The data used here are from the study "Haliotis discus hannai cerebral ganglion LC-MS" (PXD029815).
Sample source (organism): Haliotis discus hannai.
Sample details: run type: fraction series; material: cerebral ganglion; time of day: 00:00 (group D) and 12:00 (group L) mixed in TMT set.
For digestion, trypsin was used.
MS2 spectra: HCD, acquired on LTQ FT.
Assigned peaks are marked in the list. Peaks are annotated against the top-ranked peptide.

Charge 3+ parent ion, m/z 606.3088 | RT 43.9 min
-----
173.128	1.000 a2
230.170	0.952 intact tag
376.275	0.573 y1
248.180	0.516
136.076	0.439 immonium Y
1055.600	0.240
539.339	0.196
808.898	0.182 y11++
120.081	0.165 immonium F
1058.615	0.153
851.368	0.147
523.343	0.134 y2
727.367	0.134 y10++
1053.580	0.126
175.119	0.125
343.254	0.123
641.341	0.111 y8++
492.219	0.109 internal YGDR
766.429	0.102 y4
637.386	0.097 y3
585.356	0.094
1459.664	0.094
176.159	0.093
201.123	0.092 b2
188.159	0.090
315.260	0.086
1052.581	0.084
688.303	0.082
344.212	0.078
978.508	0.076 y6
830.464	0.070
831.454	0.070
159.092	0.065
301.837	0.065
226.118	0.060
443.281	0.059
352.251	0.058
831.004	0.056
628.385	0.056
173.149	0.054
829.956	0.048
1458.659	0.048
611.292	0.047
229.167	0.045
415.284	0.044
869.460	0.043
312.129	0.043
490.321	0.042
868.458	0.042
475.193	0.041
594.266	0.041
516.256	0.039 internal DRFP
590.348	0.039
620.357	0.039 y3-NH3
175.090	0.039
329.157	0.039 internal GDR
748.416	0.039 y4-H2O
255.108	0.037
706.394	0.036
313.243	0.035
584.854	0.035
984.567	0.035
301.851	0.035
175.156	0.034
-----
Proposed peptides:
- SIYGDRFPDENFK[TMT6plex]: 99%
Modifications: a TMT 6/10/11-plex tag on K13
Chemical formula: C80[13C]4H122N19[15N]O25
Calculated mass: 1815.8995 Da
Precursor mass error: +2.8 ppm
Bond coverage: 8 of 12
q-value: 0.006
Measured neutral mass: 1815.905 Da
Residues whose order the peaks leave open: S1-I2, G4-D5, R6-F7, P8-D9